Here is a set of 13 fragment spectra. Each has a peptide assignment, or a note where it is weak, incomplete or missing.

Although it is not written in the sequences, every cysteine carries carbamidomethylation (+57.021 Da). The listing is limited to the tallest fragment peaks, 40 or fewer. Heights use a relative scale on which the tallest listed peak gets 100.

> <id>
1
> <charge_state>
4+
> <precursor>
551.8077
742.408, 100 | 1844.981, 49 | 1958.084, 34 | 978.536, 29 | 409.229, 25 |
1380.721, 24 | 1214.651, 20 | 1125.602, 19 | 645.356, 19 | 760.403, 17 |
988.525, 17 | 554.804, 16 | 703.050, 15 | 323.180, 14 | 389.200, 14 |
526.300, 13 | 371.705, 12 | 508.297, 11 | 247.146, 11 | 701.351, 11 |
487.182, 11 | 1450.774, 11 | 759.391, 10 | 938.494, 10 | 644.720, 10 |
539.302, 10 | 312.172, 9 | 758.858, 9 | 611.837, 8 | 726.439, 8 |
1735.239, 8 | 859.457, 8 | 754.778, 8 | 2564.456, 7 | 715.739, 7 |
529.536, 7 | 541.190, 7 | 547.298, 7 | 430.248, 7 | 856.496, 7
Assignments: {"y2+": 312.172, "y3+": 409.229, "y4+": 508.297, "y5+": 645.356, "y5++": 323.180, "y6+": 742.408, "y6++": 371.705, "y12+": 1380.721, "y13++": 759.391, "y16+": 1844.981, "y17+": 1958.084, "b2+": 247.146, "precursor-H2O++++": 547.298}
Best match: VFLTLLHFDS(-18.01)PPIPHVPHR [tentative, 55%] or VFLTLLHFD(-18.01)SPPIPHVPHR [speculative, 30%]
Source protein: Tubulin-specific chaperone D (Tbcd, Q8BYA0)

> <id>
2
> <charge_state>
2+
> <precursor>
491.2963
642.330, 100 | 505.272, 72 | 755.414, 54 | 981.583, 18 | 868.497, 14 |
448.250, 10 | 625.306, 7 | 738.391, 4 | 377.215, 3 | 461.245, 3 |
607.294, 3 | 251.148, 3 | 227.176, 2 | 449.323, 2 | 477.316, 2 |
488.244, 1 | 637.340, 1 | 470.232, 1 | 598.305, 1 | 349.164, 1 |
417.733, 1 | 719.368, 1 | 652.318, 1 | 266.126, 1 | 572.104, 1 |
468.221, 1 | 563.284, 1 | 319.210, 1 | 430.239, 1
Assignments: none made
Best match: unassigned

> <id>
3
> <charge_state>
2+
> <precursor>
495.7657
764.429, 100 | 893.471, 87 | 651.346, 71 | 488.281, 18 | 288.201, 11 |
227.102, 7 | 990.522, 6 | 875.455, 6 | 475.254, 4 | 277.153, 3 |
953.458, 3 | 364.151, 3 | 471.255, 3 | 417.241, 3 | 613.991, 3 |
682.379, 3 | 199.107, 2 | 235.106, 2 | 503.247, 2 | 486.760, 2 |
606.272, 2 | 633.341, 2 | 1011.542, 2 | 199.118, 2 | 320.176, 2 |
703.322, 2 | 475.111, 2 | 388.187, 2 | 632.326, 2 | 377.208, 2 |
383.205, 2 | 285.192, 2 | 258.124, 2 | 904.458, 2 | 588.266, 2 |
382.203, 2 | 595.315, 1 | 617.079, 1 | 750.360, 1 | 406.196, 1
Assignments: {"y2+": 288.201, "y3+": 417.241, "y4+": 488.281, "y5+": 651.346, "y6+": 764.429, "y7+": 893.471, "b2+": 227.102, "b4+": 503.247, "b6+": 703.322, "y4-NH3+": 471.255, "y5-H2O+": 633.341, "y7-H2O+": 875.455, "a2+": 199.107, "a4+": 475.254, "precursor-H2O++": 486.760, "precursor+": 990.522, "internal YA": 235.106, "internal LY": 277.153, "internal YAE": 364.151, "internal ELY-H2O": 388.187, "internal ELY": 406.196}
Best match: PELYAELR [firm, 99%]
Theoretical neutral mass: 989.5182 Da; Error: -1.4 ppm; Intensity explained: 91%; Backbone bonds with an ion: 6 of 7; Source protein: Creatine kinase B-type (Ckb, Q04447)

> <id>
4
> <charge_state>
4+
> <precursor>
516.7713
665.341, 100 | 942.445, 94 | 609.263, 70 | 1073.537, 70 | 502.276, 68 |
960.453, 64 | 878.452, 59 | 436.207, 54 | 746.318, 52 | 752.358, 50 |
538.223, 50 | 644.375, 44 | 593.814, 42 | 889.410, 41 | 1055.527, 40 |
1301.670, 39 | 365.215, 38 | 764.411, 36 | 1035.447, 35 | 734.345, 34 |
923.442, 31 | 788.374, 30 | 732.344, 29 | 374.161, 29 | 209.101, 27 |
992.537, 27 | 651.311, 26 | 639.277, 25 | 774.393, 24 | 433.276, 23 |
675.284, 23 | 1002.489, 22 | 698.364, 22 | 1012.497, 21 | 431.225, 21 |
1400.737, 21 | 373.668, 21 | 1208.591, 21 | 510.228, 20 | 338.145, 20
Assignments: {"y3+": 365.215, "y4+": 502.276, "y5+": 665.341, "y6+": 764.411, "y7+": 878.452, "b2+": 209.101, "b6+": 609.263, "b7+": 746.318, "b7++": 373.668, "b9+": 960.453, "b10+": 1073.537, "b11++": 593.814, "b9-H2O+": 942.445, "b10-H2O+": 1055.527}
Best match: AHIDGDHLTLLNVYHAFK [firm, 99%]
Theoretical neutral mass: 2063.0589 Da; Error: -1.3 ppm; Intensity explained: 50%; Backbone bonds with an ion: 10 of 17; Source protein: ATP-dependent RNA helicase DHX15 (Dhx15, O35286)

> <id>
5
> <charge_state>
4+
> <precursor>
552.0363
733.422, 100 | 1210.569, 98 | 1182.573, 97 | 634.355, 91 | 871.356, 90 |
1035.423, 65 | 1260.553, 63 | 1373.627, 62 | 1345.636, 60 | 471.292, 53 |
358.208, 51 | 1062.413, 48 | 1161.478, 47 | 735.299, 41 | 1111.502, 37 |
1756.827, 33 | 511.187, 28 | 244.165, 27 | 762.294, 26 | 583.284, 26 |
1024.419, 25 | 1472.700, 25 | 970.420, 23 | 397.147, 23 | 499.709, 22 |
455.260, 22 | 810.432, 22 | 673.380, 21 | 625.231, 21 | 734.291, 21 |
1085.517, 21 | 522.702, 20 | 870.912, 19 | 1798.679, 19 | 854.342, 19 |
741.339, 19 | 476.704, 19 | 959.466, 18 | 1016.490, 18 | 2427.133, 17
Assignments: {"y2+": 244.165, "y3+": 358.208, "y4+": 471.292, "y5+": 634.355, "y6+": 733.422, "y16+": 1756.827, "b9+": 959.466, "b10+": 1016.490, "b12+": 1210.569, "b13+": 1373.627, "b14+": 1472.700, "a12+": 1182.573, "a13+": 1345.636, "internal HSGD": 397.147}
Best match: VLVHSGDNHGGHYVVYLNPK [firm, 99%]
Theoretical neutral mass: 2204.1127 Da; Error: +1.5 ppm; Intensity explained: 48%; Backbone bonds with an ion: 10 of 19; Source protein: Ubiquitin carboxyl-terminal hydrolase 7 (Usp7, Q6A4J8)

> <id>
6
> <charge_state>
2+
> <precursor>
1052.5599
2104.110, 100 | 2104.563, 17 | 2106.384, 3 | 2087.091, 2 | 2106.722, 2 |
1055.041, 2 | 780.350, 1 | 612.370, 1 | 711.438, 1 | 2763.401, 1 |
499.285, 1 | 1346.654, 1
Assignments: {"y8+": 780.350, "b5+": 499.285, "b6+": 612.370, "b7+": 711.438, "precursor+": 2104.110}
Best match: KGDVVIVLTGWRPGSGFTNT [tentative, 60%]

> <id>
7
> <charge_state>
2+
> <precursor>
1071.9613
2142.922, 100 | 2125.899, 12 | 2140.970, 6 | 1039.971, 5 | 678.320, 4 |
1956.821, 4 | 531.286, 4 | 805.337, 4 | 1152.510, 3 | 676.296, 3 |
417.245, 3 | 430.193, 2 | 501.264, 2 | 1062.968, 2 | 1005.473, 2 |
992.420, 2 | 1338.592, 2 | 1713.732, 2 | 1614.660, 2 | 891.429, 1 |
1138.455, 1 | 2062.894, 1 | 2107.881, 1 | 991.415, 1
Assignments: {"y4+": 417.245, "y5+": 531.286, "y10+": 1152.510, "y11+": 1338.592, "y13+": 1614.660, "y14+": 1713.732, "y16+": 1956.821, "b4+": 430.193, "b6+": 676.296, "b7+": 805.337, "b8+": 991.415, "precursor-CH4SO++": 1039.971, "precursor+": 2142.922}
Best match: SVNEVM(+15.99)EWM(+31.99)NNVMNAQAK [speculative, 20%] or SVNEVM(+15.99)EWMNNVM(+31.99)NAQAK [speculative, 15%]

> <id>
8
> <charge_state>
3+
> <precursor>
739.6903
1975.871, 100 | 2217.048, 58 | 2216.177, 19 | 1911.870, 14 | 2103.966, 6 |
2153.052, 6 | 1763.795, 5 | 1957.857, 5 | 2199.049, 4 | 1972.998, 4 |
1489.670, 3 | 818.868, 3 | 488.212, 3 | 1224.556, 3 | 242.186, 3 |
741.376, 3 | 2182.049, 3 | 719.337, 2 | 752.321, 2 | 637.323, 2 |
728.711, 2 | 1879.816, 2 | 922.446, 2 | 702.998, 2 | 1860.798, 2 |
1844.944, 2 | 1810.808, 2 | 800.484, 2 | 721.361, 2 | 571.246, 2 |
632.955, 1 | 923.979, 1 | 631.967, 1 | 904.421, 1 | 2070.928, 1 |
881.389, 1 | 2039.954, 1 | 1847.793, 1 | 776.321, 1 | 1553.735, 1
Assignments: {"y5+": 637.323, "y10+": 1224.556, "y14+": 1763.795, "y16+": 1975.871, "y17+": 2103.966, "b2+": 242.186, "b17+": 2070.928, "y7-NH3+": 904.421, "y15-H2O+": 1860.798, "y16-CH4SO+": 1911.870, "y16-H2O+": 1957.857, "precursor+": 2217.048, "internal PDQF": 488.212, "internal PDQFTY": 752.321}
Best match: IKPDQFTYTSDHFETIM(+15.99)K [fair, 80%]

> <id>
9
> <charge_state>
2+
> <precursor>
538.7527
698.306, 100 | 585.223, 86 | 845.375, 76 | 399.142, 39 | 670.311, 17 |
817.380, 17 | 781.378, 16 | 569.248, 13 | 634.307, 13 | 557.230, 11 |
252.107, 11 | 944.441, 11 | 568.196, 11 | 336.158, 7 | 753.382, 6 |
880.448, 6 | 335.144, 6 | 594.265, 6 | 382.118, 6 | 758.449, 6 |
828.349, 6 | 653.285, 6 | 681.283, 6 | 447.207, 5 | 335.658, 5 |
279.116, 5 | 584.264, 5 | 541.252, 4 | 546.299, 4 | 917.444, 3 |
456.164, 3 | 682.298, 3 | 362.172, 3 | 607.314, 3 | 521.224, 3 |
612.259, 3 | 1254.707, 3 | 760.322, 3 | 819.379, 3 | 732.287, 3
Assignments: {"b2+": 252.107, "b3+": 399.142, "b4+": 585.223, "b5+": 698.306, "b6+": 845.375, "b7+": 944.441, "y3-NH3+": 362.172, "b3-CH4SO+": 335.144, "b3-NH3+": 382.118, "b4-CH4SO+": 521.224, "b4-NH3+": 568.196, "b5-CH4SO+": 634.307, "b5-NH3+": 681.283, "b6-CH4SO+": 781.378, "b6-NH3+": 828.349, "b7-CH4SO+": 880.448, "a4+": 557.230, "a5+": 670.311, "a6+": 817.380, "internal M(+15.99)WI": 447.207, "internal HM(+15.99)WI": 584.264}
Best match: NHM(+15.99)WIFVN [firm, 99%]
Theoretical neutral mass: 1075.4909 Da; Error: -0.1 ppm; Intensity explained: 83%; Backbone bonds with an ion: 6 of 7; Source protein: DNA topoisomerase 2-alpha (Top2a, Q01320)

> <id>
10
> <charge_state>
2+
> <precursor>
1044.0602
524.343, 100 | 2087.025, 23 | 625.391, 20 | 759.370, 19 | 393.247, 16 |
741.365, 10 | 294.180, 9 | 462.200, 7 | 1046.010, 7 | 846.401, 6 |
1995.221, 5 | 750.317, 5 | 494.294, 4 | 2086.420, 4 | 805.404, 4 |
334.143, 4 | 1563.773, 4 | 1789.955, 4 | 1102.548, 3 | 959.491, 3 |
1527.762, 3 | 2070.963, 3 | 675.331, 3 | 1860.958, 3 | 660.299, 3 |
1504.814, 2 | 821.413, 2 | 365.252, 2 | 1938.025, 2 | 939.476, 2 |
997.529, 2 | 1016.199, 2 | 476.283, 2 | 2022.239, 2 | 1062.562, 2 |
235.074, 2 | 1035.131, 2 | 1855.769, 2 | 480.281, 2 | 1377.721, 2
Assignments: {"y5+": 524.343, "y6+": 625.391, "b2+": 235.074, "b3+": 334.143, "b4+": 462.200, "b6+": 660.299, "b7+": 759.370, "b8+": 846.401, "b9+": 959.491, "b15+": 1563.773, "b7-H2O+": 741.365, "internal PPV": 294.180, "internal PPVV": 393.247}
Best match: M(+15.99)SVQPTVSLGGFEITPPVVL [good, 90%]
Theoretical neutral mass: 2086.1020 Da; Error: +1.8 ppm; Intensity explained: 67%; Backbone bonds with an ion: 9 of 19; Source protein: Nucleophosmin (Npm1, Q61937)

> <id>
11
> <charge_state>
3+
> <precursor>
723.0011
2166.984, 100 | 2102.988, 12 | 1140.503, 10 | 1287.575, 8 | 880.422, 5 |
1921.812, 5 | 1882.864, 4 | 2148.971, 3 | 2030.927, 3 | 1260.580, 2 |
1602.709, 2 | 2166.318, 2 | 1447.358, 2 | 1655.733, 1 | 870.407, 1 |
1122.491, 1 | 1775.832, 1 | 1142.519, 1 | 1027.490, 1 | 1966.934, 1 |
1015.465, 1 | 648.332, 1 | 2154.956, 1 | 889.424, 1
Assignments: {"y8+": 880.422, "y9+": 1027.490, "y10+": 1142.519, "y15+": 1655.733, "y17+": 1882.864, "y18++": 1015.465, "b10+": 1140.503, "b11+": 1287.575, "b14+": 1602.709, "b17+": 1921.812, "y6-CH4SO+": 648.332, "b8-H2O+": 870.407, "b10-H2O+": 1122.491, "precursor+": 2166.984}
Best match: HFNLSTSTHDFPAM(+15.99)FGDVK [good, 85%]
Theoretical neutral mass: 2165.9840 Da; Error: -1.2 ppm; Intensity explained: 84%; Backbone bonds with an ion: 8 of 18; Source protein: Uridine phosphorylase 1 (Upp1, P52624)

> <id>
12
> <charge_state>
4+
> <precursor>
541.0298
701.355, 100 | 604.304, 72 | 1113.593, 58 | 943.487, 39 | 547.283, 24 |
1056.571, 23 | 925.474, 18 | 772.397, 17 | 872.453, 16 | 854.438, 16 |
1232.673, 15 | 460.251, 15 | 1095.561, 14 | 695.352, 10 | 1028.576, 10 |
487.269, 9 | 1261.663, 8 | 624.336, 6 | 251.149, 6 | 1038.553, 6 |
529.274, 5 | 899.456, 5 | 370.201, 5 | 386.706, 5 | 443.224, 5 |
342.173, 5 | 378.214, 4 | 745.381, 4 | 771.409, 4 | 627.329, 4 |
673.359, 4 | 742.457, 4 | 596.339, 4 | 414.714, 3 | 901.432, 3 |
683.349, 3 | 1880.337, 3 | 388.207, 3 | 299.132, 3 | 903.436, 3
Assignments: {"y4+": 460.251, "y5+": 547.283, "y6+": 604.304, "y7+": 701.355, "y8+": 772.397, "y8++": 386.706, "y9+": 901.432, "b2+": 251.149, "b3+": 388.207, "b5+": 624.336, "b6+": 771.409, "b7+": 872.453, "b8+": 943.487, "b9+": 1056.571, "b10+": 1113.593, "b12++": 695.352, "y4-NH3+": 443.224, "y5-H2O+": 529.274, "y7-H2O+": 683.349, "y7-H2O++": 342.173, "b3-H2O+": 370.201, "b7-H2O+": 854.438, "b8-H2O+": 925.474, "b9-H2O+": 1038.553, "a5+": 596.339, "a9+": 1028.576, "internal PGSG": 299.132}
Best match: HLHVHFTALGFEAPGSGVER [firm, 99%]
Theoretical neutral mass: 2160.0865 Da; Error: +1.7 ppm; Intensity explained: 86%; Backbone bonds with an ion: 14 of 19; Source protein: m7GpppX diphosphatase (Dcps, Q9DAR7)

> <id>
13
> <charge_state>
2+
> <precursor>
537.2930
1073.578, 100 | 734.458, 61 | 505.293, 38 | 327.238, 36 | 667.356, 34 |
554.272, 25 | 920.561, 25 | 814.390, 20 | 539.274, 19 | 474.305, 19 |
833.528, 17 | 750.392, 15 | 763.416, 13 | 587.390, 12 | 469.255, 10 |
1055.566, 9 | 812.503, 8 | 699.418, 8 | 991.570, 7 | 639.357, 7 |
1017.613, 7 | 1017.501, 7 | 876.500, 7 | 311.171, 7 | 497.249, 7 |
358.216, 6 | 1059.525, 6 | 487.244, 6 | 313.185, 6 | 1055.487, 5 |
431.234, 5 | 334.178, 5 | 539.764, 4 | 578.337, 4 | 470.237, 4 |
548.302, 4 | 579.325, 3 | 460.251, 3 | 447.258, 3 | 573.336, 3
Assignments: {"y6+": 763.416, "y7+": 876.500, "b3+": 311.171, "b4+": 497.249, "b5+": 554.272, "b6+": 667.356, "b7+": 814.390, "y6-CH4SO+": 699.418, "y7-CH4SO+": 812.503, "b7-CH4SO+": 750.392, "a4+": 469.255, "a6+": 639.357, "precursor-CH4SO++": 505.293, "precursor+": 1073.578}
Best match: QS(-18.01)LWGLM(+15.99)IK [good, 85%]
Theoretical neutral mass: 1072.5739 Da; Error: -2.3 ppm; Intensity explained: 51%; Backbone bonds with an ion: 6 of 8; Source protein: Translation initiation factor eIF2B subunit epsilon (Eif2b5, Q8CHW4)

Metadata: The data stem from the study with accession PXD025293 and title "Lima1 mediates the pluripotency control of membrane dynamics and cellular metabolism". The sample derives from Mus musculus. The study examines the role of Lima1 in mouse embryos and pluripotent stem cells, including its control by the naive pluripotency circuit and its function in membrane blebbing and mitochondrial energetics. This proteomics dataset identifies potential Lima1 interactors by proximity-dependent biotinylation followed by enrichment of biotinylated peptides. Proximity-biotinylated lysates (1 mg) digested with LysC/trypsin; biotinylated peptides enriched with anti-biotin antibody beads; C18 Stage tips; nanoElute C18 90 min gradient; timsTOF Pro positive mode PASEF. The enzyme used for digestion was trypsin. Spectra from timsTOF Pro. Fragment m/z values are singly charged equivalents where a charge could be assigned, and as recorded otherwise.